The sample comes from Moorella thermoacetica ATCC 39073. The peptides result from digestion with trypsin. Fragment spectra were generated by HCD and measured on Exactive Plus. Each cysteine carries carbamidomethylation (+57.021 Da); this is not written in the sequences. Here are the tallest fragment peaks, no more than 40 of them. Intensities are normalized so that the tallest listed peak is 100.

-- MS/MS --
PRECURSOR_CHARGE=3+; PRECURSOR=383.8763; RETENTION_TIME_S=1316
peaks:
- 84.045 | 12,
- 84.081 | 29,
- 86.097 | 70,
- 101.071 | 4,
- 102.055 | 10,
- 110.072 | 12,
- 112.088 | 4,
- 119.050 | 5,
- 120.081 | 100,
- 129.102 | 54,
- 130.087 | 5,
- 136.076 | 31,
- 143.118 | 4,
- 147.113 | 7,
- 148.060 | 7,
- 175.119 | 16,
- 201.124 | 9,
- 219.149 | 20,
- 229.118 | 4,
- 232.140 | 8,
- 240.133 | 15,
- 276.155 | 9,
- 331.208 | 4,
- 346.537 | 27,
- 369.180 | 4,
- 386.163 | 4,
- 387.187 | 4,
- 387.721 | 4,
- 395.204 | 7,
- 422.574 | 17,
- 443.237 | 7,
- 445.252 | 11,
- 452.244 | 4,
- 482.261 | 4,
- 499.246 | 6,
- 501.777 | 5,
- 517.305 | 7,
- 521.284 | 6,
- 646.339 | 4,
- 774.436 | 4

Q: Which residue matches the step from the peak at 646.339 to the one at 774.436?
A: They sit 128.097 apart, and that matches lysine (K) (residue mass 128.095).

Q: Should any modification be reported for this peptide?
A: None to report.

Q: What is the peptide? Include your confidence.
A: FVEKELQKE
Probability correct: 99%
Close rivals: -

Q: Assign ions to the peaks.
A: 84.05 E-18 immonium, 84.08 K-17 immonium, 86.10 L/I immonium, 101.07 Q immonium, 102.06 E immonium, 120.08 F immonium, 148.06 y1, 201.12 internal VE-28, 219.15 a2, 229.12 internal VE, 276.16 y2, 387.19 y3-17, 387.72 y6^2, 443.24 y7-18^2, 452.24 y7^2, 517.31 y4, 646.34 y5, 774.44 y6